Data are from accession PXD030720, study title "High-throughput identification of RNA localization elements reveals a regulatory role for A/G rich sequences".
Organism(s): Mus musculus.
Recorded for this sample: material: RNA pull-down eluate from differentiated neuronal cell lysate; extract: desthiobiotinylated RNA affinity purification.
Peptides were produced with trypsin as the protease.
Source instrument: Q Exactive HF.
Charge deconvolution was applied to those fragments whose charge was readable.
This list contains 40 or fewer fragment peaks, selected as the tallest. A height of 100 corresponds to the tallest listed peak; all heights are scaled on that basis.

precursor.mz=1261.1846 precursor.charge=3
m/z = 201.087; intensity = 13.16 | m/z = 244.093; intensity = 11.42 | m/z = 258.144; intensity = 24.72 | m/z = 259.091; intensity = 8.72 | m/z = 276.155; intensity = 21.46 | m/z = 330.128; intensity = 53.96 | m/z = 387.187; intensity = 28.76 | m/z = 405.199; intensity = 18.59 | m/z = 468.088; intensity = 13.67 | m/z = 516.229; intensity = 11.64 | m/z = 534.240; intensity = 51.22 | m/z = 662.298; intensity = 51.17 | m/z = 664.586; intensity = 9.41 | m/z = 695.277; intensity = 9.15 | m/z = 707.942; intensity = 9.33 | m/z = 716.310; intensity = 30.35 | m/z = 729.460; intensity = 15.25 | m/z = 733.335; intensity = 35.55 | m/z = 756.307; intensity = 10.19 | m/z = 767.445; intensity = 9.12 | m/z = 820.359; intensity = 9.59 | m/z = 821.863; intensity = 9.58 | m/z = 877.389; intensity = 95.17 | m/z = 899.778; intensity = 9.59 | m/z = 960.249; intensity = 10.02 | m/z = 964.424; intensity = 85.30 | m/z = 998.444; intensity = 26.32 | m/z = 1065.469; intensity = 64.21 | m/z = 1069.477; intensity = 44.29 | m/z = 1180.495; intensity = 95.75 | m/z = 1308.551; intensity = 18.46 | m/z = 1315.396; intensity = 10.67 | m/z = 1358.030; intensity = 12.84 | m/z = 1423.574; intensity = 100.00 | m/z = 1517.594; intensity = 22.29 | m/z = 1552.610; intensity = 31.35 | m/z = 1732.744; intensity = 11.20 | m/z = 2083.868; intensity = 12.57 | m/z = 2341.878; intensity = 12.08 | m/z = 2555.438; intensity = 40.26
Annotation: 276.155 y2 +EK, 405.199 y3 +E, 534.240 y4 +E, 662.298 y5 +Q, 733.335 y6 +A, 820.359 y7 +S, 877.389 y8 +G, 964.424 y9 +S, 1065.469 y10 +T, 1180.495 y11 +D, 1308.551 y12 +Q, 1423.574 y13 +D, 1552.610 y14 +E, 201.087 b2 +AE, 330.128 b3 +E, 716.310 b7, 998.444 b11, 1069.477 b12 +A, 258.144 y2-18, 387.187 y3-18, 516.229 y4-18, 244.093 internal-DQ, 259.091 internal-EE
Best candidate: AEELSGEGGPAAGDADLMDNSNQEDQDTSGSAQEEEK
Confidence in the match: 0.99
PTMs: none
Formula: C147H229N43O72S
Bond coverage: 18 of 36
Order not shown by the fragments: A1-E2, L4-E7, G8-A11, G13-Q23, E36-K37